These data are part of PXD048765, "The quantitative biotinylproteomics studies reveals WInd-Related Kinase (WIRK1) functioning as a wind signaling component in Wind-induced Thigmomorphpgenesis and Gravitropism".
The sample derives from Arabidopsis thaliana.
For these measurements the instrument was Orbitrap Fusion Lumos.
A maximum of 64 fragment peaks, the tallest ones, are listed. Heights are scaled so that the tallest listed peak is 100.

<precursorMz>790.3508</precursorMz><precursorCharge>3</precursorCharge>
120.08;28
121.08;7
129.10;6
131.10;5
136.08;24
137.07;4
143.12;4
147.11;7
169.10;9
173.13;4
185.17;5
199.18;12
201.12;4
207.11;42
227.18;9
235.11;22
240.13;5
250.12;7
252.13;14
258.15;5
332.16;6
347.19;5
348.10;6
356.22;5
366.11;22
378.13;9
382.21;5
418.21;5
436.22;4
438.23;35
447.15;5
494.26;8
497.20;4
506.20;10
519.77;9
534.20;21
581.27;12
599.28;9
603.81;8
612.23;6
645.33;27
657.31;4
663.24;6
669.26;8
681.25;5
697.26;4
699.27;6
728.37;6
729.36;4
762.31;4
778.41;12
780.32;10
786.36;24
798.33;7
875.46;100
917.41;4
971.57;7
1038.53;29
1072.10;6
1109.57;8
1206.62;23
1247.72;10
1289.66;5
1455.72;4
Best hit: SFFDDSVPST[Phospho]PAYPGNLFAEK (prob. 90%); else SFFDDSVPS[Phospho]TPAYPGNLFAEK (prob. 5%)
The fragments leave the site open.
Molecular formula: C106H150N23O37P
Monoisotopic mass: 2368.0301 Da
Error: +0.2 ppm
Matched intensity: 74%
Backbone bonds with an ion: 13 of 20
Measured neutral mass: 2368.031 Da
Marked peaks (first sequence):
147.11 → y_1+
347.19 → y_3+
494.26 → y_4+
778.41 → y_7+
875.46 → y_8+
438.23 → y_8++
1038.53 → y_9+
519.77 → y_9++
1109.57 → y_10+
1206.62 → y_11+
603.81 → y_11++
786.36 → y_14++
235.11 → b_2+
497.20 → b_4+
612.23 → b_5+
699.27 → b_6+
798.33 → b_7+
129.10 → y_1-H2O+
258.15 → y_2-H2O+
1289.66 → y_12-H3PO4+
645.33 → y_12-H3PO4++
681.25 → b_6-H2O+
780.32 → b_7-H2O+
207.11 → a_2+
169.10 → internal-PA
332.16 → internal-PAY
348.10 → internal-PST[Phospho]-H2O
366.11 → internal-PST[Phospho]
378.13 → internal-FDD
382.21 → internal-PGNL
534.20 → internal-PST[Phospho]PA
697.26 → internal-PST[Phospho]PAY
120.08 → F immonium
136.08 → Y immonium